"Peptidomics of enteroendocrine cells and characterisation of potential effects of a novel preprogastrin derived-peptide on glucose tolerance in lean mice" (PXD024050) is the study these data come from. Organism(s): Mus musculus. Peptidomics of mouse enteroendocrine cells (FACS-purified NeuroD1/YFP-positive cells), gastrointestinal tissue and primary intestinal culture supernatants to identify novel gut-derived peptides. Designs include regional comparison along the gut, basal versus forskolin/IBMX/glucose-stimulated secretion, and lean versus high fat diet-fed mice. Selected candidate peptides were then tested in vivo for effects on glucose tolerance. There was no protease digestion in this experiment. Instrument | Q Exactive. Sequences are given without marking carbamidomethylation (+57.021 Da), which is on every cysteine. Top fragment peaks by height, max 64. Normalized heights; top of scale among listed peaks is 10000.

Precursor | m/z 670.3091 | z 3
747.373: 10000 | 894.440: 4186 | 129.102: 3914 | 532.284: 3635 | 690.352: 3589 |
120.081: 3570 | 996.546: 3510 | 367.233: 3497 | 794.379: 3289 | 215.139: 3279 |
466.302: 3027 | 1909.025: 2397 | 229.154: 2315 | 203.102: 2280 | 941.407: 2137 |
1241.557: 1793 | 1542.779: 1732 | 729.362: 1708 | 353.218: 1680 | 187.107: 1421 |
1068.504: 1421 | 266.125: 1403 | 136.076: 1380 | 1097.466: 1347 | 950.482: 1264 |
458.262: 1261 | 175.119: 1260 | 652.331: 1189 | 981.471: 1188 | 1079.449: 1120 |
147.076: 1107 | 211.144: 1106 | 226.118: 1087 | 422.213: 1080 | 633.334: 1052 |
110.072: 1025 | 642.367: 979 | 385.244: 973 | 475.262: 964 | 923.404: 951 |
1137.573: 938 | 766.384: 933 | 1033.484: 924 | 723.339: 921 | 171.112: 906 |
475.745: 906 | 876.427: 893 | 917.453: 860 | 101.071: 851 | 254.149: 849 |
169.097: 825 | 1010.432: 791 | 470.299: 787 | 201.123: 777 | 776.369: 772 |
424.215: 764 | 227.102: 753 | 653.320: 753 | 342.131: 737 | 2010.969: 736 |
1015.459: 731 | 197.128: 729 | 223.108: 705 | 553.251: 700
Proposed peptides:
- SYRQTSAM(ox)SSFGGTGGGSVR [confident]
Modified residues: oxidation on M8
Formula: C81H129N27O31S
Error: -0.7 ppm
Cleavages seen: 11 of 19
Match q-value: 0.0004
From protein: Keratin, type I cytoskeletal 19 (Krt19, P19001)
Species: Mus musculus
Neutral mass: 2007.905 Da
Order not shown by the fragments: S1-S6, G16-V19
Marked peaks: y9 747.373, y10 894.440, y6 532.284, y8 690.352, immonium F 120.081, b7 794.379, b8 941.407, y9-H2O 729.362, internal-SV 187.107, y12 1068.504, immonium Y 136.076, b10-H2O 1097.466, y1 175.119, y11 981.471, y7 633.334, y5 475.262, b8-H2O 923.404, a7 766.384, b6 723.339, y10-H2O 876.427, immonium Q 101.071, internal-SV-H2O 169.097, b9-H2O 1010.432, b7-H2O 776.369, a2 223.108